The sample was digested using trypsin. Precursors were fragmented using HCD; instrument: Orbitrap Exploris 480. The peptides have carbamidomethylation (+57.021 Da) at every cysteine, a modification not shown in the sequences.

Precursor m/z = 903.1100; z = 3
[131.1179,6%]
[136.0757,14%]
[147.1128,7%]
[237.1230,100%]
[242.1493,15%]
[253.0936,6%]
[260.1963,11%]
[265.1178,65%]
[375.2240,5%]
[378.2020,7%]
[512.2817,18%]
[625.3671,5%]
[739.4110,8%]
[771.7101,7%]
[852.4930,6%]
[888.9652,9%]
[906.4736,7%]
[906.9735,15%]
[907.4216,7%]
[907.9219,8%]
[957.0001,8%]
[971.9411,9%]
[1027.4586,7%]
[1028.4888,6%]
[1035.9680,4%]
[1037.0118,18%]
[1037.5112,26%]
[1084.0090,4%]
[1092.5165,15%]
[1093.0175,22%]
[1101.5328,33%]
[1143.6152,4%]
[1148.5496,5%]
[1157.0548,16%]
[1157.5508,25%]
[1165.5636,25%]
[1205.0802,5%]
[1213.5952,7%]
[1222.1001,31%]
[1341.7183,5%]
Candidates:
1. TYLQECTGQREPTYQLNIHDIK	secure, 99%
Modifications: only the fixed ones
Molecular formula: C117H183N33O39S
Monoisotopic mass: 2706.3072 Da
Error: +0.4 ppm
Intensity explained: 82%
Bonds covered: 15 of 21
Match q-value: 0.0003
Neutral mass: 2706.308 Da
Explained peaks:
[131.1179,6%] [?]
[136.0757,14%] [Y immonium]
[147.1128,7%] [y1]
[237.1230,100%] [a2]
[242.1493,15%] [internal LQ]
[253.0936,6%] [internal HD]
[260.1963,11%] [y2]
[265.1178,65%] [b2]
[375.2240,5%] [y3]
[378.2020,7%] [b3]
[512.2817,18%] [y4]
[625.3671,5%] [y5]
[739.4110,8%] [y6]
[771.7101,7%] [?]
[852.4930,6%] [y7]
[888.9652,9%] [?]
[906.4736,7%] [y15++]
[906.9735,15%] [?]
[907.4216,7%] [?]
[907.9219,8%] [?]
[957.0001,8%] [y16++]
[971.9411,9%] [?]
[1027.4586,7%] [?]
[1028.4888,6%] [?]
[1035.9680,4%] [?]
[1037.0118,18%] [y17++]
[1037.5112,26%] [y17++ 13C]
[1084.0090,4%] [?]
[1092.5165,15%] [?]
[1093.0175,22%] [y18-NH3++]
[1101.5328,33%] [y18++]
[1143.6152,4%] [y9]
[1148.5496,5%] [?]
[1157.0548,16%] [y19-NH3++]
[1157.5508,25%] [y19-NH3++ 13C]
[1165.5636,25%] [y19++]
[1205.0802,5%] [?]
[1213.5952,7%] [y20-NH3++]
[1222.1001,31%] [y20++]
[1341.7183,5%] [y11]